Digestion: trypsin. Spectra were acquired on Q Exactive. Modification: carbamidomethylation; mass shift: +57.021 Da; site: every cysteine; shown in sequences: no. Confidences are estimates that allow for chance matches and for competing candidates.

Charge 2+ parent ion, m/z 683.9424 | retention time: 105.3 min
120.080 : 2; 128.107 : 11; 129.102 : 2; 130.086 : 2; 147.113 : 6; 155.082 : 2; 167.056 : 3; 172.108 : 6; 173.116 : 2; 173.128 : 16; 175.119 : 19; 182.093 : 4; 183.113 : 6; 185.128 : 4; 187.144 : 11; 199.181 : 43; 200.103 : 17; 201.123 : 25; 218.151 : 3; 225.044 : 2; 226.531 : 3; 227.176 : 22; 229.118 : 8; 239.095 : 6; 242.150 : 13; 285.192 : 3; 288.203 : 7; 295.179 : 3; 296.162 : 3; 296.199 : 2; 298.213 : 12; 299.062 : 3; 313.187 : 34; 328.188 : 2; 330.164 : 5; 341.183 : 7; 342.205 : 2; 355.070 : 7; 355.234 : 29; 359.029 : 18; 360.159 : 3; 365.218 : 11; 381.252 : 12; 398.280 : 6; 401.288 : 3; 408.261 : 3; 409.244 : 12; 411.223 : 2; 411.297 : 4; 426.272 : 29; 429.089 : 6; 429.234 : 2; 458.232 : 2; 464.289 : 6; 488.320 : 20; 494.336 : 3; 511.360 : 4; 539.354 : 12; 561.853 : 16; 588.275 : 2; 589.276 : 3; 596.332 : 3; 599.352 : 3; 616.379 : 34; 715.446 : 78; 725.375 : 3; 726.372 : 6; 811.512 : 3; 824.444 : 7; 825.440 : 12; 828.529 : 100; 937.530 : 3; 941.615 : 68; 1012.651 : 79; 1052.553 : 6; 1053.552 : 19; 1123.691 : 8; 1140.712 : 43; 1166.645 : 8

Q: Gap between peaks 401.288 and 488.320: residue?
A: The match is serine (S): gap 87.032, residue mass 87.032.

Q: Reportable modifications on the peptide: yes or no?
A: Negative.

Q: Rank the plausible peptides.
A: LLQALIVQSLLR
Estimated probability: 0.99
Other contenders: none in contention

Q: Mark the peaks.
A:
mz,ion
175.119,y(1)+
288.203,y(2)+
401.288,y(3)+
488.320,y(4)+
616.379,y(5)+
715.446,y(6)+
828.529,y(7)+
941.615,y(8)+
1012.651,y(9)+
1140.712,y(10)+
227.176,b(2)+
355.234,b(3)+
426.272,b(4)+
539.354,b(5)+
599.352,y(5)-NH3+
811.512,y(7)-NH3+
1123.691,y(10)-NH3+
561.853,y(10)-H2O++
408.261,b(4)-H2O+
409.244,b(4)-NH3+
199.181,a(2)+
511.360,a(5)+
172.108,int. QA-CO
173.128,int. SL-CO
183.113,int. SL-H2O
185.128,int. AL
200.103,int. QA
201.123,int. SL
242.150,int. LQ
298.213,int. ALI
313.187,int. LQA

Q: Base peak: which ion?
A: The peak at m/z 828.529 is the ion y(7)+, which here means the last 7 residues (IVQSLLR), charge 1+.